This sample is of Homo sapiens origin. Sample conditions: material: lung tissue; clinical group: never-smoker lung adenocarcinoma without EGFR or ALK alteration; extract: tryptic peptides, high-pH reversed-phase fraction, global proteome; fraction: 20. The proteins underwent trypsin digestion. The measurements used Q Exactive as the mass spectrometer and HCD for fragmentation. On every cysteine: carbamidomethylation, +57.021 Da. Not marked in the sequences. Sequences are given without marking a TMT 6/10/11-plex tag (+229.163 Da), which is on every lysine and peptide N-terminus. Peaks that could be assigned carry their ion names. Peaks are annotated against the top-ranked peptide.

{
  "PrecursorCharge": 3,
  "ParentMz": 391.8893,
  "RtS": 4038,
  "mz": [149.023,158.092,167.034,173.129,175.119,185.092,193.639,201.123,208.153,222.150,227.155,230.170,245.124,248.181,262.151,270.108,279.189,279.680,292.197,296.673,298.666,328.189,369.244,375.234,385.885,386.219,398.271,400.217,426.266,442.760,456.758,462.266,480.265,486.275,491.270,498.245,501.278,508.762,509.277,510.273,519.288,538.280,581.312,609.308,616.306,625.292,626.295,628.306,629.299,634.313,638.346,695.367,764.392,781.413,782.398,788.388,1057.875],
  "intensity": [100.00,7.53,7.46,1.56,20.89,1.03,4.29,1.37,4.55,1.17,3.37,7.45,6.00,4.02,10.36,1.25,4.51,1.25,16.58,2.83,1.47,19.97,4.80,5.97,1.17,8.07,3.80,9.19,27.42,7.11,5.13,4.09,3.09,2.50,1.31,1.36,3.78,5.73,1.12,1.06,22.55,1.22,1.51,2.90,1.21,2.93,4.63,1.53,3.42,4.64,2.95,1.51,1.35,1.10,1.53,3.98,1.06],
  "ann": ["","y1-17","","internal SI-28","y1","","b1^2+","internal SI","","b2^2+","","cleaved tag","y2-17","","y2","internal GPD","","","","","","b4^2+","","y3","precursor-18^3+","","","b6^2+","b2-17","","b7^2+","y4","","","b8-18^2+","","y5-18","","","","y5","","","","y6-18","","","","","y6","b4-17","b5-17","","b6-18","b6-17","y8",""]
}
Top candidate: RGPDGSISR
Reliability: confident
Runners-up: none found
Modified residues: only the fixed ones; Theoretical neutral mass: 1172.6465 Da; Matched intensity: 47%; Bonds covered: 8 of 8; Neutral mass: 1172.646 Da